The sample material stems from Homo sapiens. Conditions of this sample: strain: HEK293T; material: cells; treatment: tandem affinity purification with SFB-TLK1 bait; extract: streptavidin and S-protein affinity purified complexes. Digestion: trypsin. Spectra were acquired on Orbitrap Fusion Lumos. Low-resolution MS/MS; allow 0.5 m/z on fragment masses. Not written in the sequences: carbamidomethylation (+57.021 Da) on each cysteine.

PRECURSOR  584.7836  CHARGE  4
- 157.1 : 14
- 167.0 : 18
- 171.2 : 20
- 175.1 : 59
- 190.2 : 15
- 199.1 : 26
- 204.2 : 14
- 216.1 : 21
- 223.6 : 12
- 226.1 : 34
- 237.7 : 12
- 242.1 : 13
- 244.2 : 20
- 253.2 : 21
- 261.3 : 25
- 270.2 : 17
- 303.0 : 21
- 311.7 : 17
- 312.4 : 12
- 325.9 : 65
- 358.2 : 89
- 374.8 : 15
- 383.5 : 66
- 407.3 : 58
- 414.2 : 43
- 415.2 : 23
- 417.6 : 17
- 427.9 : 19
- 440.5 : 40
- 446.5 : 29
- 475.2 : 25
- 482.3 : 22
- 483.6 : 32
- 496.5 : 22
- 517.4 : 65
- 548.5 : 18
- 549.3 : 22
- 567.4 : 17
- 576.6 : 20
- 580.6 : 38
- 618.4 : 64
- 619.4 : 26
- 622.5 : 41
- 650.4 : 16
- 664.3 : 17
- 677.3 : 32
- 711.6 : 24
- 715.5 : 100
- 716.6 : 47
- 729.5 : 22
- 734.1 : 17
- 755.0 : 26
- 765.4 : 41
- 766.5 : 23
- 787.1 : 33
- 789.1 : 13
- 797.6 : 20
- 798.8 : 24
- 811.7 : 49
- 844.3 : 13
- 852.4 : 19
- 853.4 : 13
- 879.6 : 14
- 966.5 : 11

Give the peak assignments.
175.1 is y1 +R, 517.4 is y4 +LND, 618.4 is y5 +T, 715.5 is y6 +P, 358.2 is y6^2, 852.4 is y7 +H, 548.5 is y9^2 +KD, 729.5 is y12^2 +SQF, 844.3 is y14^2 +DN, 270.2 is b2 +RI, 407.3 is b3 +H, 204.2 is b3^2, 261.3 is b4^2 +N, 650.4 is b5 +E, 325.9 is b5^2, 765.4 is b6 +D, 383.5 is b6^2, 440.5 is b7^2 +N, 966.5 is b8 +S, 811.7 is b13^2, 253.2 is b2-NH3, 242.1 is a2, 580.6 is p-H2O^4, 619.4 is y5 13C, 716.6 is y6 13C, 766.5 is b6 13C, 853.4 is y7 13C

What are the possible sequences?
RIHNEDNSQFKDHPTLNDR
Estimated probability: 99%